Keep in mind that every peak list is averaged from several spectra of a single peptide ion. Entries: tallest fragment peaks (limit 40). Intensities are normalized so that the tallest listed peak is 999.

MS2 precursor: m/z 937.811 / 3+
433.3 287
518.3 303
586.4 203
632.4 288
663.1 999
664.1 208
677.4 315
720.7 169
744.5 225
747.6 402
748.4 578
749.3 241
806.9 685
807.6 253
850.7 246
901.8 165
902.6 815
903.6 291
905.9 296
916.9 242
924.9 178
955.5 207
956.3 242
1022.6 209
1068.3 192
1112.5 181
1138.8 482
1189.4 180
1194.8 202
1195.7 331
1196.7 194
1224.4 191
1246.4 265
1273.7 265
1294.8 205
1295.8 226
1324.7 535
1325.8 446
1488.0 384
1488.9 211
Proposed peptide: (itraq8)-SGDLPQPIM(ox)LDPGQEFTFTIER
Estimated confidence: probable
Mods: an iTRAQ 8-plex tag on the N-terminus and oxidation on M9; Monoisotopic mass: 2810.4104 Da; Matched intensity: 51%; Protein's organism: Arabidopsis thaliana; Order taken from the database: S1-L4, P5-Q6, P7-I8, M9-L10, P12-F18, T19-R22
Peaks accounted for: 518.3: y4, 663.1: y11^2, 677.4: b4, 720.7: y12^2, 744.5: b11^2, 748.4: y6-18, 749.3: y6-18 iso1, 850.7: y14^2, 902.6: b6, 903.6: b6 iso1, 955.5: y16^2, 1068.3: y18^2, 1112.5: b8, 1138.8: b18-18^2, 1189.4: b19-18^2, 1324.7: y11, 1325.8: y11 iso1

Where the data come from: Species of origin: Arabidopsis thaliana. Dissociation method: CID. Fragment masses are of low resolution, good to about 0.5 m/z.